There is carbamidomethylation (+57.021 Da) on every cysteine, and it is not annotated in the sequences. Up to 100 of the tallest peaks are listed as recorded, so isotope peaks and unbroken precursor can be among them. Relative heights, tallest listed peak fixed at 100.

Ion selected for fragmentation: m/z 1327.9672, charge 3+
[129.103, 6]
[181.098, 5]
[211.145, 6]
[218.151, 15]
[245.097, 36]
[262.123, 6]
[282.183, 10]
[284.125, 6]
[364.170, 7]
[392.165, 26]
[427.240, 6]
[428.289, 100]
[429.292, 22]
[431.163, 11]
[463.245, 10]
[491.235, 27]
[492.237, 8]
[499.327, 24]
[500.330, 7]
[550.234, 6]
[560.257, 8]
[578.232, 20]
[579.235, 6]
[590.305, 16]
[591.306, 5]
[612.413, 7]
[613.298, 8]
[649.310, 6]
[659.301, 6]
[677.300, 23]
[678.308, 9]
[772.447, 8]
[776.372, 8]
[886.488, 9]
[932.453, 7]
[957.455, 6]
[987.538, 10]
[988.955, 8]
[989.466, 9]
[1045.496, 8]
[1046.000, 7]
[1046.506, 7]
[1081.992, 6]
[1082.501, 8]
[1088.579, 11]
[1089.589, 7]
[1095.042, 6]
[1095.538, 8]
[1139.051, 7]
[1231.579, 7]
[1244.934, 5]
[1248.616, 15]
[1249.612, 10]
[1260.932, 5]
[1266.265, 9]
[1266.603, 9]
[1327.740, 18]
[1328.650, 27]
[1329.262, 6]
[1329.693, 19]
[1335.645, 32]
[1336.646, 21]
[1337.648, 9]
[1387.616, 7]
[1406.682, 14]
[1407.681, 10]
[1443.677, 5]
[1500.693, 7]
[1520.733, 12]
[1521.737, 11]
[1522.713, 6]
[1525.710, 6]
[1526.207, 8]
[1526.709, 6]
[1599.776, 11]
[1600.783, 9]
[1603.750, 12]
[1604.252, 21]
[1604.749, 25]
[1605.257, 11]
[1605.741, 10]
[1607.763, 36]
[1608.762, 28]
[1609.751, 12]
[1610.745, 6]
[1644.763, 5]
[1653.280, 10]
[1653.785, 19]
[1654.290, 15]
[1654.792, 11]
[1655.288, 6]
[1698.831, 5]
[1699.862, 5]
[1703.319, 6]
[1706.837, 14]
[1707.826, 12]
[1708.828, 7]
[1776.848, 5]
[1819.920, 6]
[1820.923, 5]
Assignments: y2 218.151; y4 428.289; y5 499.327; y6 612.413; y7 772.447; y8 886.488; y9 987.538; y10 1088.579; y11 1248.616; y12 1335.645; y13 1406.682; y14 1520.733; y15 1607.763; y16 1706.837; y17 1819.920; y27++ 1525.710; y29++ 1603.750; y30++ 1653.280; b3 284.125; b4 431.163; b5 578.232; b6 677.300; b7 776.372; b9 932.453; b19++ 1081.992; b22++ 1231.579; y1-H2O 129.103; y30-NH3++ 1644.763; b6-CH4SO 613.298; b6-H2O 659.301; a5 550.234; int PL 211.145; int PM(+15.99) 245.097; int LAP 282.183; int PM(+15.99)F 392.165; int PM(+15.99)FV 491.235; int PM(+15.99)FVV 590.305; y4 iso1 429.292; int PM(+15.99)FV iso1 492.237; y5 iso1 500.330; b5 iso1 579.235; int PM(+15.99)FVV iso1 591.306; b6 iso1 678.308; b19++ iso1 1082.501; y10 iso1 1089.589; y11 iso1 1249.612; y12 iso1 1336.646; y12 iso2 1337.648; y13 iso1 1407.681; y14 iso1 1521.737; y27++ iso1 1526.207; y27++ iso2 1526.709; y29++ iso1 1604.252; y29++ iso2 1604.749; y29++ iso3 1605.257; y15 iso1 1608.762; y30++ iso1 1653.785; y30++ iso2 1654.290; y30++ iso3 1654.792; y16 iso1 1707.826; y16 iso2 1708.828; y17 iso1 1820.923
Candidate: DAPM(+15.99)FVVGVNEHEYKSDLDIVSNASCTTNCLAPLAK, 0.99
PTMs: oxidation on M4
Calculated monoisotopic mass: 3980.8594 Da
Precursor mass error: +5.1 ppm
Observed mass: 3980.880 Da
Residues whose order the peaks leave open: D1-P3, G8-V9, N10-D19, P33-L34, A35-K36

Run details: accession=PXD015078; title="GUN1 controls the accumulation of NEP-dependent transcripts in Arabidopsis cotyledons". Sample origin: Arabidopsis thaliana. Sample details: strain: Col-0; genotype: wild type; material: seedlings (cotyledons); treatment: lincomycin; time: 6 days after sowing; extract: soluble protein fraction. Digested with trypsin. Which instrument? Q Exactive.